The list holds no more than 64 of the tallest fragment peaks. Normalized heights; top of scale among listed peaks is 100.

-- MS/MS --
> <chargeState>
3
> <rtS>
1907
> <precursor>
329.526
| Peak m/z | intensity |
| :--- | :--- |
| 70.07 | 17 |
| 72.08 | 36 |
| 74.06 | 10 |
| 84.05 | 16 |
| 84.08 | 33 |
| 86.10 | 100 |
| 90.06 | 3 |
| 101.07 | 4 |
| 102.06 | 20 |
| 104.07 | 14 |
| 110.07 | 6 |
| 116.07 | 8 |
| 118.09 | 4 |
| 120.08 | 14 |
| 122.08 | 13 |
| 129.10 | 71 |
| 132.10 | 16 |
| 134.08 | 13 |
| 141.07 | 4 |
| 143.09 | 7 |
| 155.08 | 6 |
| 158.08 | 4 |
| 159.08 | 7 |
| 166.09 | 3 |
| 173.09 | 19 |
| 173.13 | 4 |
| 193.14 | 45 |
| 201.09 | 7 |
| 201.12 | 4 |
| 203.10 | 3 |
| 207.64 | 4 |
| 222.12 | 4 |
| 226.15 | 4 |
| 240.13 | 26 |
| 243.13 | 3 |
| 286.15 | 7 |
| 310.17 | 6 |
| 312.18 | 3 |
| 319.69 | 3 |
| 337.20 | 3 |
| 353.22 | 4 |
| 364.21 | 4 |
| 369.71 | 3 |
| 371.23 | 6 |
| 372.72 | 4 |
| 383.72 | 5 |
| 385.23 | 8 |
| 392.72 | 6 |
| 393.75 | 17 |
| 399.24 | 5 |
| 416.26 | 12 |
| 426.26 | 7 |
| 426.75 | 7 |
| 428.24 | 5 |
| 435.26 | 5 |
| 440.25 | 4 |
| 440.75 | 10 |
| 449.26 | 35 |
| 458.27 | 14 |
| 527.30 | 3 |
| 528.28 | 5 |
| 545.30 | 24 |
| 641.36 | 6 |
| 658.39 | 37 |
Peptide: AEKLERQL 99%
PTMs: none; Explained intensity: 49%; From protein: Ribosome biogenesis protein NOP53 (NOP53, Q9NZM5); Protein positions: 272-279; Organism: Homo sapiens; Precursor neutral mass: 985.556 Da; Residues whose order the peaks leave open: none
Fragment ions: imm. L/I 86.10 | y5 658.39 | y7-H2O++ 449.26 | imm. K-NH3 84.08 | y4 545.30 | imm. E 102.06 | a2 173.09 | y6++ 393.75 | y1 132.10 | imm. E-H2O 84.05 | y7++ 458.27 | y3 416.26 | y6-NH3++ 385.23 | b2 201.09 | y5-NH3 641.36 | y3-NH3 399.24 | y4-NH3 528.28 | b7++ 428.24 | imm. Q 101.07 | b6++ 364.21 | y2-NH3 243.13 | y4-H2O 527.30

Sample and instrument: The sample was sourced from Homo sapiens. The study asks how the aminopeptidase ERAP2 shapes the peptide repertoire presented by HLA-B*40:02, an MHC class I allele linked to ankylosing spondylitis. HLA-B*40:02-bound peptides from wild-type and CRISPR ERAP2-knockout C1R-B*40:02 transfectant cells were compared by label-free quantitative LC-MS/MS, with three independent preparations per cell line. Recorded for this sample: strain: HMy2.C1R transfected with HLA-B*40:02; material: B lymphoblastoid cells; extract: HLA class I-bound peptides (W6/32 immunoaffinity, acid elution). The analysis was done without digesting the sample with a protease. Data were collected with HCD fragmentation on Q Exactive.